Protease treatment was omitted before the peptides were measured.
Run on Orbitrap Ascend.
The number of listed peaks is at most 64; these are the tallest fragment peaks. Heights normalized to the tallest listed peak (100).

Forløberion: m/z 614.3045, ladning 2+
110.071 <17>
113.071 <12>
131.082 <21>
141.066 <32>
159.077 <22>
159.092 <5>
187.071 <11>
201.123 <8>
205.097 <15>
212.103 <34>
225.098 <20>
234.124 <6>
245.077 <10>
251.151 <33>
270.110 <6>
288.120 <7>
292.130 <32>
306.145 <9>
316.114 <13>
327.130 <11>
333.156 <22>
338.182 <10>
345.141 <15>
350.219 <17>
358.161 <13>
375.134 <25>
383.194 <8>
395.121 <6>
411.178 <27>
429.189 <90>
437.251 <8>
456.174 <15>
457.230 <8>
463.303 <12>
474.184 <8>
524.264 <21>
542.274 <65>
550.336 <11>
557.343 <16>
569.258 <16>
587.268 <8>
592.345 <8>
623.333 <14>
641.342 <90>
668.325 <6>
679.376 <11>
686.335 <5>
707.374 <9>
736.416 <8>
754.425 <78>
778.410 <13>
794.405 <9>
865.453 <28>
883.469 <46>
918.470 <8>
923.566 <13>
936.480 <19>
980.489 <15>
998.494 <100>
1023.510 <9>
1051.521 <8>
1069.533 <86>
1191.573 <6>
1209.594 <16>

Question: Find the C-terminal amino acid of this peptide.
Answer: Tryptophan, i.e. W.

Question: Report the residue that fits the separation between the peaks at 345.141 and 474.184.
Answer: The residue matching the gap of 129.043 is glutamate (E), residue mass 129.043.

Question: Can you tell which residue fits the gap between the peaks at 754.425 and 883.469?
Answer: The residue matching the gap of 129.044 is glutamate (E), residue mass 129.043.

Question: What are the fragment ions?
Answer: H immonium (110.071) | a2 (131.082) | b2-H2O (141.066) | b2 (159.077) | W immonium (159.092) | int(AD) (187.071) | y1 (205.097) | b3-H2O (212.103) | int(HS) (225.098) | int(DE) (245.077) | int(LH) (251.151) | int(TAD-H2O) (270.110) | int(TAD) (288.120) | y2 (292.130) | int(ADE) (316.114) | b4-H2O (327.130) | int(LHS) (338.182) | b4 (345.141) | int(VLH) (350.219) | int(DEL) (358.161) | y3-H2O (411.178) | y3 (429.189) | int(VLHS) (437.251) | b5-H2O (456.174) | int(DELV) (457.230) | int(LVLH) (463.303) | b5 (474.184) | y4-H2O (524.264) | y4 (542.274) | b6-H2O (569.258) | b6 (587.268) | y5-H2O (623.333) | y5 (641.342) | b7-H2O (668.325) | b7 (686.335) | y6-H2O (736.416) | y6 (754.425) | y7-H2O (865.453) | y7 (883.469) | b9-H2O (918.470) | b9 (936.480) | y8-H2O (980.489) | y8 (998.494) | b10 (1023.510) | y9-H2O (1051.521) | y9 (1069.533)

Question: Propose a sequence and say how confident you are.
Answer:
#1 GTADELVLHSW | near certain, 99%